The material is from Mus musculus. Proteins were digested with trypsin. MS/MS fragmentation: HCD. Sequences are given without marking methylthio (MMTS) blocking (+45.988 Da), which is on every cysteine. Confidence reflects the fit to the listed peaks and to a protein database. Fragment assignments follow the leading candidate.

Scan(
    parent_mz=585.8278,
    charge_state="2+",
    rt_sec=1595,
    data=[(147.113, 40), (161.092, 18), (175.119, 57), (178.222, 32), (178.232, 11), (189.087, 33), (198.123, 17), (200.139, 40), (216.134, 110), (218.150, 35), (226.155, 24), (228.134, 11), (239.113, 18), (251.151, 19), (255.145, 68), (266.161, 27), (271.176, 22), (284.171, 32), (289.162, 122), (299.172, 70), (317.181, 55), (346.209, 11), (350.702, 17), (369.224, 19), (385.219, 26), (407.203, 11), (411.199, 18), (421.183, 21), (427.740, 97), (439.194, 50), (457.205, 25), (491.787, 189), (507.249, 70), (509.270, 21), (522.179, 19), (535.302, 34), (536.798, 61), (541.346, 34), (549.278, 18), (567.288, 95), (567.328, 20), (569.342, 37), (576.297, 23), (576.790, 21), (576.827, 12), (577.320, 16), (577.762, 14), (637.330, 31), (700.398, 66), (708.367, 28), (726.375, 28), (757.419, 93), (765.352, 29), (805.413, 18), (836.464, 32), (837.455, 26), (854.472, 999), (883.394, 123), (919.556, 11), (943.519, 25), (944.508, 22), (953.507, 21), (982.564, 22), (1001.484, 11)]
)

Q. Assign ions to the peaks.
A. 147.113 -> y1, 218.150 -> y2, 346.209 -> y3, 700.398 -> y7, 350.702 -> y7(2+), 757.419 -> y8, 854.472 -> y9, 427.740 -> y9(2+), 982.564 -> y10, 491.787 -> y10(2+), 535.302 -> y11(2+), 189.087 -> b2, 317.181 -> b3, 953.507 -> b10, 200.139 -> y2-H2O, 836.464 -> y9-H2O, 299.172 -> b3-H2O, 637.330 -> b7-H2O, 161.092 -> a2, 576.827 -> p-H2O(2+), 198.123 -> int(SK-H2O), 216.134 -> int(SK), 226.155 -> int(KP), 509.270 -> int(PGPSGL)

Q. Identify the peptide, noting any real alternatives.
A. {"TSKPGPSGLQAK": "99%"}